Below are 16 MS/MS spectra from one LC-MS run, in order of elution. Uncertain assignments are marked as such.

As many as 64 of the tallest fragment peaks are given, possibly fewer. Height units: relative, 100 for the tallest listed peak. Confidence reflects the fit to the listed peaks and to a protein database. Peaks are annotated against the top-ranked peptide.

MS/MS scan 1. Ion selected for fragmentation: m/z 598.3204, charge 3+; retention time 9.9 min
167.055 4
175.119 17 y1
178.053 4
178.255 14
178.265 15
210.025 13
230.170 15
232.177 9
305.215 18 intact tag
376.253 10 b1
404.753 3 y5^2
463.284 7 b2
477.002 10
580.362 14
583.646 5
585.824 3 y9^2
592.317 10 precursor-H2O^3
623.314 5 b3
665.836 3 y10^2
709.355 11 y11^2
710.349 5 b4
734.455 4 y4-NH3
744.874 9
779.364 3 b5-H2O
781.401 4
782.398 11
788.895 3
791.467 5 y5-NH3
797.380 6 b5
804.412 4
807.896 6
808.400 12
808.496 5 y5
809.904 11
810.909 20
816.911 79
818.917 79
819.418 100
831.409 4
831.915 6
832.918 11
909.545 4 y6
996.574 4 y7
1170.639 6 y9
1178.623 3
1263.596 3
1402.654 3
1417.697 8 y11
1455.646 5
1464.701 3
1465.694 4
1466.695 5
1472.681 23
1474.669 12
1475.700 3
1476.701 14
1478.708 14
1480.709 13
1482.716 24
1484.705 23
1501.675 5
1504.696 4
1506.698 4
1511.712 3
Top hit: (+304.21)-ASC(+57.02)SSSTGGSK(+304.21)R
Match confidence: firm
Could also be: none
Mass error: -0.0 ppm
Share of listed intensity explained: 18%
Bond coverage: 8 of 11
From protein: Glycogen [starch] synthase, muscle (Gys1, Q9Z1E4)

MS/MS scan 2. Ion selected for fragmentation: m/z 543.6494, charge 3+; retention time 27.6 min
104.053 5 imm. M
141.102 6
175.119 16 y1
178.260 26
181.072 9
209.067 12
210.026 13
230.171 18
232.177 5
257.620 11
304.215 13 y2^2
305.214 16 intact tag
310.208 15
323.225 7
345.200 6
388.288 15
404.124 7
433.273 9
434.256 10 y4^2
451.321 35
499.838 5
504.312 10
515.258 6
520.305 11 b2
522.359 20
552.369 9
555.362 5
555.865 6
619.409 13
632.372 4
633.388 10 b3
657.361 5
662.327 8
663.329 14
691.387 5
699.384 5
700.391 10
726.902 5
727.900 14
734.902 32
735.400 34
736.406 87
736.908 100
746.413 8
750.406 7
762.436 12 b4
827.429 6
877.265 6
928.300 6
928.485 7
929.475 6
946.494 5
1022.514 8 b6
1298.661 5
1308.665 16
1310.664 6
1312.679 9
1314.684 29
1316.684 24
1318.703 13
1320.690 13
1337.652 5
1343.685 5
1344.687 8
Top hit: (+304.21)-SQLEMEK(+304.21)R
Match confidence: good
Could also be: none
Mass error: +3.1 ppm
Share of listed intensity explained: 11%
Bond coverage: 5 of 7
From protein: Protein phosphatase 1 regulatory subunit 12A (Ppp1r12a, Q9DBR7)

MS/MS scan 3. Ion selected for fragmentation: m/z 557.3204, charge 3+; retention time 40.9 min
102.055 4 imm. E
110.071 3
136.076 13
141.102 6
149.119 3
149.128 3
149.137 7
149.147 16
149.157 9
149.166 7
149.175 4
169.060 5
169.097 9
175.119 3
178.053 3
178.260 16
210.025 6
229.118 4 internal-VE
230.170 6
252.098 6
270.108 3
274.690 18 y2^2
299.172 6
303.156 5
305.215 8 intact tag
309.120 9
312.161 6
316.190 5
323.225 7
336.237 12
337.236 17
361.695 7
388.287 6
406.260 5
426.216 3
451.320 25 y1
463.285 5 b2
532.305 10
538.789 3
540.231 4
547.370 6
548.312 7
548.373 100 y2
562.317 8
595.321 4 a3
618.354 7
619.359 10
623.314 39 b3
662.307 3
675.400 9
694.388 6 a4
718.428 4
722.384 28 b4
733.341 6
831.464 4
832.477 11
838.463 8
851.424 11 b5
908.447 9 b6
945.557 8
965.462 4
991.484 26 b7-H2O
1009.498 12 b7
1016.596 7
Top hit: (+304.21)-GTC(+57.02)VEGTIPK(+304.21)
Match confidence: firm
Could also be: none
Mass error: +1.7 ppm
Share of listed intensity explained: 47%
Bond coverage: 8 of 9
From protein: Ubiquitin carboxyl-terminal hydrolase 7 (Usp7, Q6A4J8)
Likely interfering peptide: (+304.21)-QELYVAAQGAC(+57.02)R (3+), giving y1 175.119, b2 562.317, y6 662.307, b3 675.400, y7 733.341, b4 838.463

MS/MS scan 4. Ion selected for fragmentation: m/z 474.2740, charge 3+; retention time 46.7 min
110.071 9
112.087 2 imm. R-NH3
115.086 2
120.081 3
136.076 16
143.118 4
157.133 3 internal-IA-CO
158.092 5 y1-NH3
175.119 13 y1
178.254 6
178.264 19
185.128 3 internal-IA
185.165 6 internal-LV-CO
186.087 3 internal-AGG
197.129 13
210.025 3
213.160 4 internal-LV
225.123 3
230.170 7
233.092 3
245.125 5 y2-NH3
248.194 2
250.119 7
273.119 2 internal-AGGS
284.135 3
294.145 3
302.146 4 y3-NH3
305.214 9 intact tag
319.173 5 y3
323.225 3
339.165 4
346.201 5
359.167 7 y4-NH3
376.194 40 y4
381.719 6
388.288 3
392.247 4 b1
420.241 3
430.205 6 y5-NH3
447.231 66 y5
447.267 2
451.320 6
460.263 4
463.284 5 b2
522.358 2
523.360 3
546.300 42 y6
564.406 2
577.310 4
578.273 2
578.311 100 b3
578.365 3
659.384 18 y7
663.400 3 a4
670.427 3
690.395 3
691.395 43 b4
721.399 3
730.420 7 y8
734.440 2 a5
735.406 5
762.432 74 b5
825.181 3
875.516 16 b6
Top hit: (+304.21)-SADIALVAGGSR
Match confidence: firm
Could also be: none
Mass error: -0.3 ppm
Share of listed intensity explained: 74%
Bond coverage: 10 of 11
From protein: Large ribosomal subunit protein uL2m (Mrpl2, Q9D773)

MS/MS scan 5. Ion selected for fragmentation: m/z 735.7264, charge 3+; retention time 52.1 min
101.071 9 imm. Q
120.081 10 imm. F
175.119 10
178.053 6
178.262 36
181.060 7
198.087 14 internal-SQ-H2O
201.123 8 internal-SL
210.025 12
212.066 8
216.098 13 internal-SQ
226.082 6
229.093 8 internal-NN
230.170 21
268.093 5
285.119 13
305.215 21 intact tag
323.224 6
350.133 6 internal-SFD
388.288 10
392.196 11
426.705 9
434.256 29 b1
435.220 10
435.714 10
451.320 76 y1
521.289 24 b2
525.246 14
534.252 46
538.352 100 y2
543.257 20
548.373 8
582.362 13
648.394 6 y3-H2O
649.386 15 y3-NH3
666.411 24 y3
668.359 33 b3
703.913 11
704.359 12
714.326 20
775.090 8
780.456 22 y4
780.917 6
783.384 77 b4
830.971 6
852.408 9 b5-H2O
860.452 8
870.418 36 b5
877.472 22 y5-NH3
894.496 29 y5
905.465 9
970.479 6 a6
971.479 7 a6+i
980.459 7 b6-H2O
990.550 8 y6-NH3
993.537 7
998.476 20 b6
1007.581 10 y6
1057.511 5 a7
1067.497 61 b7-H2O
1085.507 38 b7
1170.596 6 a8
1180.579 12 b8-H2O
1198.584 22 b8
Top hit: (+304.21)-ESFDSQSLINNQSK(+304.21)
Match confidence: firm
Could also be: none
Mass error: +0.2 ppm
Share of listed intensity explained: 69%
Bond coverage: 13 of 13
From protein: Sorbin and SH3 domain containing 2 (Sorbs2, D3Z0N2)

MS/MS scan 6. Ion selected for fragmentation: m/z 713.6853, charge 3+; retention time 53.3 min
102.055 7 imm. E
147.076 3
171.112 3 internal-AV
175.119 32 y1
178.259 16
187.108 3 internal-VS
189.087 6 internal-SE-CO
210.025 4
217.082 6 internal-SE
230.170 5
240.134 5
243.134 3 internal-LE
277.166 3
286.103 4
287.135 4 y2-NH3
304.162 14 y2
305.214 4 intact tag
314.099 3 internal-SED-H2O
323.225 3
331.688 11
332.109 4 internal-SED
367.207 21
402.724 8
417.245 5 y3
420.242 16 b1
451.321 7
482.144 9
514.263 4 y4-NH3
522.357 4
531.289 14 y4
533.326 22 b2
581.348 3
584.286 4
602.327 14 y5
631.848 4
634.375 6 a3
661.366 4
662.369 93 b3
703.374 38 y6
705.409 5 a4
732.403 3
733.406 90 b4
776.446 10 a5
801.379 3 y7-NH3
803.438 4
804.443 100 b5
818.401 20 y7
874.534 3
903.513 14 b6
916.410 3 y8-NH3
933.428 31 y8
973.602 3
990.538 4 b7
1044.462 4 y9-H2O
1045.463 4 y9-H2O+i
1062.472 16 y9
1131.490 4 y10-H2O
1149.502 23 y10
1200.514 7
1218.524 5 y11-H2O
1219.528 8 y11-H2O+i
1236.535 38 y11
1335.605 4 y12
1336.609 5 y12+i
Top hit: (+304.21)-DLEAAVSSEDDTANLER
Match confidence: firm
Could also be: none
Mass error: +1.9 ppm
Share of listed intensity explained: 84%
Bond coverage: 16 of 16
From protein: Immunity-related GTPase family M protein 3 (Igtp, Q9DCE9)

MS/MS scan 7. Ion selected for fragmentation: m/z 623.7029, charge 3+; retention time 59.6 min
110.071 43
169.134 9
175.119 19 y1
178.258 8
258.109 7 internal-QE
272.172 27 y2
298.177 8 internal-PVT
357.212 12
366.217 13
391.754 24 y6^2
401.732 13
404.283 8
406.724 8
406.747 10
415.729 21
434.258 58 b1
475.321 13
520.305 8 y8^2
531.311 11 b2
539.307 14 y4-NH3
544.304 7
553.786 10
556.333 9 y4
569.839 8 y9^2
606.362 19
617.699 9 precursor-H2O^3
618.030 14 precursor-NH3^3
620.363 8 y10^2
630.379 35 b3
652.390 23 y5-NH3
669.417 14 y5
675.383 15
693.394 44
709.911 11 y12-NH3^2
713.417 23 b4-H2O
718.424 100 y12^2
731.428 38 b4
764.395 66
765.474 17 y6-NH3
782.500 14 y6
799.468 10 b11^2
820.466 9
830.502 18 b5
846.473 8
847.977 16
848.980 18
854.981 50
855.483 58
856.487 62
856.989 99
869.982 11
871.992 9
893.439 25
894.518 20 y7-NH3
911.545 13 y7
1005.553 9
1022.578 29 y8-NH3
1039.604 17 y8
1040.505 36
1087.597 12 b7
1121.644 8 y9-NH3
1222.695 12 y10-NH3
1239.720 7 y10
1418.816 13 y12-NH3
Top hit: (+304.21)-EPVTVQEILQRPR
Match confidence: firm
Could also be: none
Mass error: +3.4 ppm
Share of listed intensity explained: 48%
Bond coverage: 11 of 12
From protein: Myosin-binding protein C, cardiac-type (Mybpc3, O70468)
Likely interfering peptide: (+304.21)-VAMSHFEPSEYIR (3+), giving b2 475.321, b3 606.362, b4 693.394, y6 764.395, y7 893.439, y8 1040.505

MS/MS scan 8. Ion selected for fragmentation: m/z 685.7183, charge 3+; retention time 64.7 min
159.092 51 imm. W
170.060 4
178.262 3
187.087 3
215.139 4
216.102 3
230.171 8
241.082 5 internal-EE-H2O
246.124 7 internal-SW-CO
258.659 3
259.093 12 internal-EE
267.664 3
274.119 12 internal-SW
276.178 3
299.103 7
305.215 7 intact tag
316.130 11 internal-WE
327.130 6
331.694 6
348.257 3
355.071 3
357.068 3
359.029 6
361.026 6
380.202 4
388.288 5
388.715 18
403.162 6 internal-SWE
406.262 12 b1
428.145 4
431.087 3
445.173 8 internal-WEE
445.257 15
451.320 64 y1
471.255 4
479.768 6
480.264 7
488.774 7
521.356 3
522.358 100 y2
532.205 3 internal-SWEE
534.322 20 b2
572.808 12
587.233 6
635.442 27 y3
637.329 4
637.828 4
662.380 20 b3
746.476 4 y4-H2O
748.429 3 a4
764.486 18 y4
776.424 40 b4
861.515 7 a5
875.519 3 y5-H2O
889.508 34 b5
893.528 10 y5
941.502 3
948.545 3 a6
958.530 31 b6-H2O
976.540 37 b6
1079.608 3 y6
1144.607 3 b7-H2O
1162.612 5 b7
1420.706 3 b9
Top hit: (+304.21)-TQQNLSWEEIAK(+304.21)
Match confidence: firm
Could also be: none
Mass error: +1.8 ppm
Share of listed intensity explained: 77%
Bond coverage: 11 of 11
From protein: 2-methoxy-6-polyprenyl-1,4-benzoquinol methylase, mitochondrial (Coq5, Q9CXI0)

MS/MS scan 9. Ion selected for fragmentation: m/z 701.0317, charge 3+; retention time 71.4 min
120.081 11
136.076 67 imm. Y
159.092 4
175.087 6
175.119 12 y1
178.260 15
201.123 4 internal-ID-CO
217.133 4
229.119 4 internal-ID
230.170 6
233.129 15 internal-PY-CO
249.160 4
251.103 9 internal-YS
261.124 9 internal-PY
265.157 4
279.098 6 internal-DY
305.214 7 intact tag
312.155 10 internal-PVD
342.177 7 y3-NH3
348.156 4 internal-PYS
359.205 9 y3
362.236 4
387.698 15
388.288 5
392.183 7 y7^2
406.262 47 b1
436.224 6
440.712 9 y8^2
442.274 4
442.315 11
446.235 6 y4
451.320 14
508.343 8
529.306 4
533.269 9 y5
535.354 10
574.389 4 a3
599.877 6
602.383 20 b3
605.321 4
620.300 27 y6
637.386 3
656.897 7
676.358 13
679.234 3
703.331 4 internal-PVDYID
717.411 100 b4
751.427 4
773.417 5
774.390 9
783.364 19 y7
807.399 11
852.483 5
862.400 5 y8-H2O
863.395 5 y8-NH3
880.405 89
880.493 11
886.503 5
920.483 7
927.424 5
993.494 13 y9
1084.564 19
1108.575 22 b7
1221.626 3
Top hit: (+304.21)-TPVDYIDLPYSSSPSR
Match confidence: firm
Could also be: none
Mass error: +1.6 ppm
Share of listed intensity explained: 57%
Bond coverage: 11 of 15
From protein: Sorbin and SH3 domain-containing protein 1 (Sorbs1, Q62417)

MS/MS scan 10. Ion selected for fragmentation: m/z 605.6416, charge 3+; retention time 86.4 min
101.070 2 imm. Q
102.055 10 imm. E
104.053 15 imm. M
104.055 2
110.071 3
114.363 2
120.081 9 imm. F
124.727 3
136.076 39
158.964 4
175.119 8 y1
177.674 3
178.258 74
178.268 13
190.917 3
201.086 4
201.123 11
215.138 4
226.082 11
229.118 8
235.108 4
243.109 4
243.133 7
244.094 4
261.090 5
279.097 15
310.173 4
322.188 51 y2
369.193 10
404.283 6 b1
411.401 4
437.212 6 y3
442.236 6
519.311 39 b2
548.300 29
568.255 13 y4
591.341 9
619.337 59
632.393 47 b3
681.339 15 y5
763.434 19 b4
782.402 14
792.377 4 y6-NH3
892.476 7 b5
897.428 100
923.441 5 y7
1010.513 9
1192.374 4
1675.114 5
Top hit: (+304.21)-VDIMENQIMDFR
Match confidence: firm
Could also be: none
Mass error: +0.1 ppm
Share of listed intensity explained: 35%
Bond coverage: 10 of 11
From protein: Glutathione S-transferase Mu 5 (Gstm5, P48774)

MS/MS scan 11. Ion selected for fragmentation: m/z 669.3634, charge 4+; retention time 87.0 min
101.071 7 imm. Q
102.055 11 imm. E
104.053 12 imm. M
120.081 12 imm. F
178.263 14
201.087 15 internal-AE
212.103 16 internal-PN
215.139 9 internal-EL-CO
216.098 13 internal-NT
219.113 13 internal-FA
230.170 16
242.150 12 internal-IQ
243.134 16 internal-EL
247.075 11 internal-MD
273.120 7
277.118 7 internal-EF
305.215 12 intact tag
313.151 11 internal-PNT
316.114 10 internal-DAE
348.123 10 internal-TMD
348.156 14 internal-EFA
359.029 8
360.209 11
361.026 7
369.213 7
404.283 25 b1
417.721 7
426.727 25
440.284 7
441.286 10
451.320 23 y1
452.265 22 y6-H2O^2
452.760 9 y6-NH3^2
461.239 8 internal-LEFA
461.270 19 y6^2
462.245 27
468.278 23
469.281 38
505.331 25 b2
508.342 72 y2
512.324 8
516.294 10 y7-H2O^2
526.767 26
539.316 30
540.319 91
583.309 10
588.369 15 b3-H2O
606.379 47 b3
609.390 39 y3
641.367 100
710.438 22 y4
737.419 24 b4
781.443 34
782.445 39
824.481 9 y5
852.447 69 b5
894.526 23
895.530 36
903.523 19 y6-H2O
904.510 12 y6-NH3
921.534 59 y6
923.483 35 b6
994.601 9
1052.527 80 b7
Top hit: (+304.21)-VTTMDAELEFAIQPNTTGK(+304.21)
Match confidence: firm
Could also be: none
Mass error: +2.4 ppm
Share of listed intensity explained: 58%
Bond coverage: 13 of 18

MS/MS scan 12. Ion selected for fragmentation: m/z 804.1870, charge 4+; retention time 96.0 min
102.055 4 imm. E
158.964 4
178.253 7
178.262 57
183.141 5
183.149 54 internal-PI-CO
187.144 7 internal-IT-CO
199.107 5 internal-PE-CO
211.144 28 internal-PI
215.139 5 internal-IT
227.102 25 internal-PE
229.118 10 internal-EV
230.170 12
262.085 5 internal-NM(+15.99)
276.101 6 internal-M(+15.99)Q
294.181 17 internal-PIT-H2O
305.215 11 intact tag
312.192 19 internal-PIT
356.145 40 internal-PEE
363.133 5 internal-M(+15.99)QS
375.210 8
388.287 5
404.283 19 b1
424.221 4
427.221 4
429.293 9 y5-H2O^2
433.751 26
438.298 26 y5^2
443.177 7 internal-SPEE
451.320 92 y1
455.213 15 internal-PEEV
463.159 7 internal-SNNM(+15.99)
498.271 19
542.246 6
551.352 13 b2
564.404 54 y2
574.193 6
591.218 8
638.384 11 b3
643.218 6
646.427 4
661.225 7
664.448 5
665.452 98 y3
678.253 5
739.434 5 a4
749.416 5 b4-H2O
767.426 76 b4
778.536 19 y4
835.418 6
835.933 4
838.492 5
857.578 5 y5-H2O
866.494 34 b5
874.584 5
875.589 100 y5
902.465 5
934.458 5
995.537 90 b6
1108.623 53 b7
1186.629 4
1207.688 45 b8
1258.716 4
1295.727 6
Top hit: (+304.21)-VFSEVELVSNNM(+15.99)QSPEEVPITLK(+304.21)
Match confidence: firm
Could also be: none
Mass error: +1.7 ppm
Share of listed intensity explained: 81%
Bond coverage: 13 of 22
From protein: Dipeptidase 1 (Dpep1, P31428)

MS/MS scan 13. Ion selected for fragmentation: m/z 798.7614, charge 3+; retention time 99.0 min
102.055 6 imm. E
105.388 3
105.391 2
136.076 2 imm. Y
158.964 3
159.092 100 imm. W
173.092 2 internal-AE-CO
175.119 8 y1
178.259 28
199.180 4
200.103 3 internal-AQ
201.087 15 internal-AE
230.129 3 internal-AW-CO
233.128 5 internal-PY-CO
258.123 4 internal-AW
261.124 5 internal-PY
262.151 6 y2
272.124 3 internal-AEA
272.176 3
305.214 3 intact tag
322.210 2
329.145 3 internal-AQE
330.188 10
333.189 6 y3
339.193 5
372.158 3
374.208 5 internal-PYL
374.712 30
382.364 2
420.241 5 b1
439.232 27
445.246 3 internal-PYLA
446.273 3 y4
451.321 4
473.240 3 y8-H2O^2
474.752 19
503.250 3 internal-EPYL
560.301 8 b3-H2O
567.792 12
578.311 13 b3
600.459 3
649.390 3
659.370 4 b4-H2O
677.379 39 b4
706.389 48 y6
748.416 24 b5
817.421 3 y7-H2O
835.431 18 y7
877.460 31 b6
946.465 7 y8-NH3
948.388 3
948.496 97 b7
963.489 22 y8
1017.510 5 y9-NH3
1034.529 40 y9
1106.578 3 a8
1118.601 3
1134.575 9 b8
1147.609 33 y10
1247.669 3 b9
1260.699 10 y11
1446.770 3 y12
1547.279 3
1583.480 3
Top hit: (+304.21)-DASVAEAWLIAQEPYLASR
Match confidence: firm
Could also be: none
Mass error: +3.0 ppm
Share of listed intensity explained: 78%
Bond coverage: 16 of 18
From protein: Spectrin beta chain, erythrocytic (Sptb, P15508)

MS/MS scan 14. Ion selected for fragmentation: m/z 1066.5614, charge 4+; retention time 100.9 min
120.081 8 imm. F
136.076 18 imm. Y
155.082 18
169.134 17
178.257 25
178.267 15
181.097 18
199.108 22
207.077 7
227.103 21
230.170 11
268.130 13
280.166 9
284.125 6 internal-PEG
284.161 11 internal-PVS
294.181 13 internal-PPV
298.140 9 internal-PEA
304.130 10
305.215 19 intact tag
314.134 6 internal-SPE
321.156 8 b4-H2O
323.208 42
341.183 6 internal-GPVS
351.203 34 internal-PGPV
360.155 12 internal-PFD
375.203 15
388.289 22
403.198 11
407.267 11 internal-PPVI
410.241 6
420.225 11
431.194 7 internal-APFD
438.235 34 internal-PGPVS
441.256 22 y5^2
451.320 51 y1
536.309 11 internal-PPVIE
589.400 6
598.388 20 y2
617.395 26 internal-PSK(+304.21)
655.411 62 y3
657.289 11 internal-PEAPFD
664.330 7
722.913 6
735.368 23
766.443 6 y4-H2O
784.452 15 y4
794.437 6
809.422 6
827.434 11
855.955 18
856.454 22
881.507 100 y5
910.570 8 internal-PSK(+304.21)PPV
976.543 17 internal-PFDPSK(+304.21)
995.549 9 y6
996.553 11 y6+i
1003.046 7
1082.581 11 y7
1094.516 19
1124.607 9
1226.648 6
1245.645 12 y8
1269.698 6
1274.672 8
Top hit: (+42.01)-AAPGPVSPEAPFDPSK(+304.21)PPVIEGFSPTVYSNPEGFK(+304.21)
Match confidence: tentative
Could also be: none

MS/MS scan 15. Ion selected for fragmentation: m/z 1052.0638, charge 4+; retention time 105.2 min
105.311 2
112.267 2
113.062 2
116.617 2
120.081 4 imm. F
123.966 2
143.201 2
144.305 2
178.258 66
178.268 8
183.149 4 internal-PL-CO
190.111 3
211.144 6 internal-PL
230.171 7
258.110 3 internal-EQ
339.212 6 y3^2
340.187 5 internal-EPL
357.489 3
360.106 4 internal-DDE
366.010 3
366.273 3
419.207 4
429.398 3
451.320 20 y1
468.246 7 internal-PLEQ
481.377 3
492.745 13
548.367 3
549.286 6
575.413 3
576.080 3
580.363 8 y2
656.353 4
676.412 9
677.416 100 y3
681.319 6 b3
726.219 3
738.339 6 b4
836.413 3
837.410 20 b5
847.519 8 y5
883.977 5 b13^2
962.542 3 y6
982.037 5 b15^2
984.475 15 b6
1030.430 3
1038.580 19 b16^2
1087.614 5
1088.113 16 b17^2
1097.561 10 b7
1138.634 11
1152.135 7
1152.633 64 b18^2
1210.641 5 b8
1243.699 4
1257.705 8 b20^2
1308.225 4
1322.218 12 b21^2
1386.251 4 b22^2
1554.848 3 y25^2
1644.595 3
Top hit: (+304.21)-C(+57.02)SEGVFLLTTTPRPVIVEPLEQLDDEDGLPEK(+304.21)
Match confidence: firm
Could also be: none
Mass error: +3.6 ppm
Share of listed intensity explained: 65%
Bond coverage: 19 of 31
From protein: Splicing factor, proline- and glutamine-rich (Sfpq, Q8VIJ6)

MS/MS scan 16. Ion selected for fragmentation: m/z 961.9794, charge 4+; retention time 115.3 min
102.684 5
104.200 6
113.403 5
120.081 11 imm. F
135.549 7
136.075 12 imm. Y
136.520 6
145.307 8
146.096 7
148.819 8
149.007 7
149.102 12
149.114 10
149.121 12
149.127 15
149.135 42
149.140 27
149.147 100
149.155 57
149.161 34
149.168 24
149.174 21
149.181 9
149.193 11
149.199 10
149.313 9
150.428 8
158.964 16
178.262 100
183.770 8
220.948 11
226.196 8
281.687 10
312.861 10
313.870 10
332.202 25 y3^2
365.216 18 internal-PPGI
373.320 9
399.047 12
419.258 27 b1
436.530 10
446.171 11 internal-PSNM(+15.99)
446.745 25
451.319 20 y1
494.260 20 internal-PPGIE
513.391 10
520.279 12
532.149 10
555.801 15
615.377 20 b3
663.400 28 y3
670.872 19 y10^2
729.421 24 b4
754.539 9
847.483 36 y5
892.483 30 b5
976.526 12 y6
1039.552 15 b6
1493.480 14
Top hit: (+304.21)-NPVNYFAEVEQMAFDPSNM(+15.99)PPGIEPSPDK(+304.21)
Match confidence: tentative
Could also be: (+304.21)-NPVNYFAEVEQM(+15.99)AFDPSNMPPGIEPSPDK(+304.21), speculative
Too few site-determining ions to place the modification firmly.
From protein: Catalase (Cat, P24270)

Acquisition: Species: Mus musculus. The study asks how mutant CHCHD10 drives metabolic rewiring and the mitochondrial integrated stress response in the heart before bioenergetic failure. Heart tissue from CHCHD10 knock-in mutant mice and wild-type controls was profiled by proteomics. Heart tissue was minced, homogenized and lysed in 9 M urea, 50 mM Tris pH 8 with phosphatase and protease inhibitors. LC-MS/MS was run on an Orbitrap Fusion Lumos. Recorded for this sample: material: heart. Protein digestion was performed with trypsin. Spectra from Orbitrap Fusion Lumos, fragmentation method HCD.